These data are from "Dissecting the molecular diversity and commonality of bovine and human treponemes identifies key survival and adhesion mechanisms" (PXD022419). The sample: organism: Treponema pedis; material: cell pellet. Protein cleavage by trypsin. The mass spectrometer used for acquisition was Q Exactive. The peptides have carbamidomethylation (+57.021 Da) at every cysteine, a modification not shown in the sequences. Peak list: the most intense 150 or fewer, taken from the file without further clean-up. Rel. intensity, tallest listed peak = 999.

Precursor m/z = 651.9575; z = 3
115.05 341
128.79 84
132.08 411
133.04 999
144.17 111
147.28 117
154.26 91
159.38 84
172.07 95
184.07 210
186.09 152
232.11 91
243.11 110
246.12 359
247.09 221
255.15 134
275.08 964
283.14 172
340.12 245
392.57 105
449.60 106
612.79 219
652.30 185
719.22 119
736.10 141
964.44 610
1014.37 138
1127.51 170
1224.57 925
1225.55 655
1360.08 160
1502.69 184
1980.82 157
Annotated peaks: y8 at 964.44 | y9 +Y at 1127.51 | y10 +P at 1224.57 | y10++ at 612.79 | b2 +GG at 115.05 | b3 +C at 275.08 | a3 at 247.09 | int. GGG at 172.07 | int. GQP at 283.14 | imm C(cam) at 133.04
Possible identities:
1) GGCVGGGGQPYGCTDEVRK (high)
Modified residues: only the fixed ones | Monoisotopic mass: 1952.8469 Da | Mass error: +1.9 ppm | Share of listed intensity explained: 53% | Cleavages seen: 5 of 18 | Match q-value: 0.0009 | Protein match: Hydrogenase, Fe-only (TPE_0919, S5ZTE2) | Residues: 510-528 | Measured neutral mass: 1952.851 Da